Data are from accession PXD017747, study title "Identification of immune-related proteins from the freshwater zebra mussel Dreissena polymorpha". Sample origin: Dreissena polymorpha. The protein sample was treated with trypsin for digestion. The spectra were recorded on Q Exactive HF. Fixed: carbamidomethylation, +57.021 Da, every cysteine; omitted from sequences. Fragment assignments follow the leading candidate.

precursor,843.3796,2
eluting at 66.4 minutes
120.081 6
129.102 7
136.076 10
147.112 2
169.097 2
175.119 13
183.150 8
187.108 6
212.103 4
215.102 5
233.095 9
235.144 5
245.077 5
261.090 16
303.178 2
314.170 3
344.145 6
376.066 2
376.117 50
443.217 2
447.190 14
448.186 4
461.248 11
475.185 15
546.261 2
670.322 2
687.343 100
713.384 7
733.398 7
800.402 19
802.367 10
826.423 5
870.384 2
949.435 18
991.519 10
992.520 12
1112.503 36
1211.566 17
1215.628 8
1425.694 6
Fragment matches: Imm-F at 120.081; Imm-Y at 136.076; y1+ at 175.119; internal DV-CO at 187.108; internal DV at 215.102; a2+ at 233.095; internal ED at 245.077; b2+ at 261.090; y3+ at 303.178; internal DVV at 314.170; internal EDV at 344.145; b3+ at 376.117; internal EDVV at 443.217; a4+ at 447.190; y5+ at 461.248; b4+ at 475.185; y7-NH3+ at 670.322; y7+ at 687.343; y8+ at 802.367; y9+ at 949.435; y10+ at 1112.503; y11+ at 1211.566
Sequence: MEDVVYFDPEGTAGR
Confidence in the match: high, 99%
Formula: C73H108N18O26S; Bonds covered: 10 of 14; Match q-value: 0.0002; Protein: Uncharacterized protein (DPMN_120487, A0A9D4GJW0); Position in protein: 37-51